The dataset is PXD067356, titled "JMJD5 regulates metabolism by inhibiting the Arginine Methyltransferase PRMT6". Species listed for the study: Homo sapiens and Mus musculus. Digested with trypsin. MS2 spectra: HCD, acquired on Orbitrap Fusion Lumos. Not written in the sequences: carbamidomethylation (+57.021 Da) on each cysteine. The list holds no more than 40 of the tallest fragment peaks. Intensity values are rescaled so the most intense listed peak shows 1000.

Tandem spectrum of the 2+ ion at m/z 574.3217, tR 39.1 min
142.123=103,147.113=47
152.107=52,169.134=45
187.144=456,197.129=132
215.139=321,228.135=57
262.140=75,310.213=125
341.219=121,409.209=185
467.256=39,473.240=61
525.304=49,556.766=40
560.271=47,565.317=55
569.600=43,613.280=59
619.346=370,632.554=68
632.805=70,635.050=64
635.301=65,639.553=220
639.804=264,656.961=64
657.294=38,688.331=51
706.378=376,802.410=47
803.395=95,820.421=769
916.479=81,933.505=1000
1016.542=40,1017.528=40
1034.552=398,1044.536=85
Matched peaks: 147.113: y1 +K | 262.140: y2 +D | 409.209: y3 +F | 619.346: y5 +PI | 706.378: y6 +S | 820.421: y7 +N | 933.505: y8 +L | 467.256: y8²⁺ | 1034.552: y9 +T | 215.139: b2 +LT | 802.410: y7-H2O | 803.395: y7-NH3 | 916.479: y8-NH3 | 1016.542: y9-H2O | 1017.528: y9-NH3 | 197.129: b2-H2O | 310.213: b3-H2O | 187.144: a2 | 565.317: precursor-H2O²⁺ | 228.135: int(LN) | 473.240: int(PIFD)
First choice: LTLNSPIFDK
Estimated probability: 99%
Also possible: n/a
Mods: none | Precursor mass error: +0.3 ppm | Explained intensity: 76% | Bonds covered: 8 of 9 | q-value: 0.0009